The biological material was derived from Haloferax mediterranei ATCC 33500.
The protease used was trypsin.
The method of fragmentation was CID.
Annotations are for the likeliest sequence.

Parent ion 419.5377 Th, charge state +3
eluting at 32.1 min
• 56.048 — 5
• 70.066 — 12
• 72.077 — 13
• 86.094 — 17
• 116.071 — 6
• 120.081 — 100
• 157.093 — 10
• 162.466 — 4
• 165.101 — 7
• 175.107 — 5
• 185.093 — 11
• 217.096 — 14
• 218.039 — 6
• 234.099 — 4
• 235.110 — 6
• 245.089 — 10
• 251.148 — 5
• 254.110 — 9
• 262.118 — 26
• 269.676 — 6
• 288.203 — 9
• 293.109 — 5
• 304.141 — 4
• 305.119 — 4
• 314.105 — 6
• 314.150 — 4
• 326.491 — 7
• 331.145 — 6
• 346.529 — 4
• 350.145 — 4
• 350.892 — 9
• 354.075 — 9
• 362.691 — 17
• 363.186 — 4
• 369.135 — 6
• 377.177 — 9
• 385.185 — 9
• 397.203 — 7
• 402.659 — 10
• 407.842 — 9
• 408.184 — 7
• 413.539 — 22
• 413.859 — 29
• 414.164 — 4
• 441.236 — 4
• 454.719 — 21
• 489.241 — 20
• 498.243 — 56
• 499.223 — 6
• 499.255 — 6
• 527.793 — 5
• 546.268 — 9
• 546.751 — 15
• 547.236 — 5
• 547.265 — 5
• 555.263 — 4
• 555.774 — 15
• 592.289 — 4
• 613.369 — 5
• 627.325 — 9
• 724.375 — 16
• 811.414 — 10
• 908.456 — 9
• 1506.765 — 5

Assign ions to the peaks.
377.177: y3 +SDR
627.325: y5 +HL
724.375: y6 +P
362.691: y6(2+)
811.414: y7 +S
908.456: y8 +P
498.243: y9(2+) +S
555.263: y10(2+) +N
262.118: b2 +FN
397.203: y7-H2O(2+)
489.241: y9-H2O(2+)
546.268: y10-H2O(2+)
546.751: y10-NH3(2+)
245.089: b2-NH3
331.145: b3-H2O
413.539: precursor-H2O(3+)
413.859: precursor-NH3(3+)
185.093: internal SP
251.148: internal HL
70.066: P immonium
86.094: L/I immonium
120.081: F immonium

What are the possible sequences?
FNSPSPHLSDR
Estimated probability: 0.99

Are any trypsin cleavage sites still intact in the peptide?
The peptide contains none.

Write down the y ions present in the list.
y3, y5, y6, y7, y8, y9 and y10.